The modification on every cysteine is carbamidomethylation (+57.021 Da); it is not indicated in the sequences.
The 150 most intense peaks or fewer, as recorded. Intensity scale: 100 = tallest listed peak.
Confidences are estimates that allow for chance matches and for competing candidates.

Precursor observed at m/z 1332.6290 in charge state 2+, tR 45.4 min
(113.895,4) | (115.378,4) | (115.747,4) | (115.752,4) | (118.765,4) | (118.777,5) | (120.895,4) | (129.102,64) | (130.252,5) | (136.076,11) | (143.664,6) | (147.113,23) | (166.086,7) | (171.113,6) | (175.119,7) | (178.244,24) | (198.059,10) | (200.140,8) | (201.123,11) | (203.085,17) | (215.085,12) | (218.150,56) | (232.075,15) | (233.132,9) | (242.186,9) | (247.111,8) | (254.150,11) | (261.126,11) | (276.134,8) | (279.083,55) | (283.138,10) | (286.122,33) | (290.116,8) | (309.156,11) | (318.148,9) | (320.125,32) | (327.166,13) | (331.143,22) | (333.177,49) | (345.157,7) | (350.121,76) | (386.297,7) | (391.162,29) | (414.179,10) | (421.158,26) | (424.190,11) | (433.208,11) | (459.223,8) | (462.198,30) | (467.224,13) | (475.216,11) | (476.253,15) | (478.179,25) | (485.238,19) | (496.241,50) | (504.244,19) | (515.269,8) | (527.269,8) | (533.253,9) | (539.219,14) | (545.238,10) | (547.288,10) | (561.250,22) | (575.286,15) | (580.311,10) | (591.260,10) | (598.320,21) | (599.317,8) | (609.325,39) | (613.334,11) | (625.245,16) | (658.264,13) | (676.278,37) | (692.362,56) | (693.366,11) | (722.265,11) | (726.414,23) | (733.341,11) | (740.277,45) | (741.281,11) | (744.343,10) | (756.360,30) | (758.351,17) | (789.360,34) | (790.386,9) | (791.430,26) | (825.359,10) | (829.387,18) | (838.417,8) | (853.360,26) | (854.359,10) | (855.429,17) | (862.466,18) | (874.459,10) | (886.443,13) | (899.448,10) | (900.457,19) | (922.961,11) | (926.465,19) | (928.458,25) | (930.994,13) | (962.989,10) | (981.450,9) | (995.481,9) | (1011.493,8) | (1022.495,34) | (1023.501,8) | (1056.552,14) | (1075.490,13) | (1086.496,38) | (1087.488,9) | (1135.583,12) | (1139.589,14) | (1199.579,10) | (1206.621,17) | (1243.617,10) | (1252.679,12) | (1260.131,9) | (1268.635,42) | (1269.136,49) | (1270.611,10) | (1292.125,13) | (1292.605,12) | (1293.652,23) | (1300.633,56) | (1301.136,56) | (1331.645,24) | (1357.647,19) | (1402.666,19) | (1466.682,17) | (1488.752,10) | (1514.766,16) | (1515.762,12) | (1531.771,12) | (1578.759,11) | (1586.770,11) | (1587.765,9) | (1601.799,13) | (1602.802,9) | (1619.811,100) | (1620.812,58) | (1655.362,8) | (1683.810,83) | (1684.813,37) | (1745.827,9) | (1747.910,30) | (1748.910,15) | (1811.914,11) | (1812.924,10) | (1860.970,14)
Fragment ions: 147.113 (y1 +K); 218.150 (y2 +A); 333.177 (y3 +D); 496.241 (y4 +Y); 609.325 (y5 +L); 756.360 (y6 +M[Oxidation]); 855.429 (y7 +V); 926.465 (y8 +A); 1086.496 (y9 +C); 1199.579 (y10 +I); 1270.611 (y11 +A); 1357.647 (y12 +S); 1586.770 (y14 +TQ); 1683.810 (y15 +P); 1811.914 (y16 +K); 962.989 (y17^2 +I); 279.083 (b2 +M[Oxidation]M); 350.121 (b3 +A); 421.158 (b4 +A); 478.179 (b5 +G); 625.245 (b6 +F); 740.277 (b7 +D); 853.360 (b8 +I); 981.450 (b9 +K); 733.341 (b14^2); 1578.759 (b15 +I); 129.102 (y1-H2O); 200.140 (y2-H2O); 201.123 (y2-NH3); 692.362 (y6-CH4SO); 791.430 (y7-CH4SO); 862.466 (y8-CH4SO); 1022.495 (y9-CH4SO); 1135.583 (y10-CH4SO); 1206.621 (y11-CH4SO); 1293.652 (y12-CH4SO); 1619.811 (y15-CH4SO); 1747.910 (y16-CH4SO); 930.994 (y17-CH4SO^2); 215.085 (b2-CH4SO); 286.122 (b3-CH4SO); 414.179 (b5-CH4SO); 561.250 (b6-CH4SO); 676.278 (b7-CH4SO); 722.265 (b7-H2O); 789.360 (b8-CH4SO); 1243.617 (b12-CH4SO); 1514.766 (b15-CH4SO); 1745.827 (b17-CH4SO); 825.359 (a8); 1300.633 (p-CH4SO^2); 276.134 (internal AGF); 309.156 (internal PTQ-H2O); 318.148 (internal AVM[Oxidation]); 320.125 (internal GFD); 327.166 (internal PTQ); 331.143 (internal CAV); 345.157 (internal AIC); 391.162 (internal AGFD); 424.190 (internal M[Oxidation]LY); 433.208 (internal GFDI); 485.238 (internal PTQSA); 539.219 (internal M[Oxidation]LYD); 598.320 (internal PTQSAI); 136.076 (Y immonium); 599.317 (internal PTQSAI isotope); 693.366 (y6-CH4SO isotope); 741.281 (b7 isotope); 854.359 (b8 isotope); 1023.501 (y9-CH4SO isotope); 1301.136 (p-CH4SO^2 isotope); 1515.762 (b15-CH4SO isotope); 1587.765 (y14 isotope); 1620.812 (y15-CH4SO isotope); 1684.813 (y15 isotope); 1748.910 (y16-CH4SO isotope); 1812.924 (y16 isotope)
Shortlist:
1. M[Oxidation]MAAGFDIKPTQSAICAVM[Oxidation]LYDAK [0.75]
2. MM[Oxidation]AAGFDIKPTQSAICAVM[Oxidation]LYDAK [0.25]
Positional isomers that this scan does not fully resolve.

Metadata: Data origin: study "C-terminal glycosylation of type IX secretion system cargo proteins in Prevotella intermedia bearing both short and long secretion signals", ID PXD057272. Taxonomy: Prevotella intermedia ATCC 25611 = DSM 20706. Conditions of this sample: strain: ATCC 25611; medium: brain-heart infusion and tryptic soy broth with hemin, vitamin K and cysteine; time: 24 h growth. Proteins were subjected to digestion with trypsin. Acquisition instrument: Orbitrap Fusion Lumos.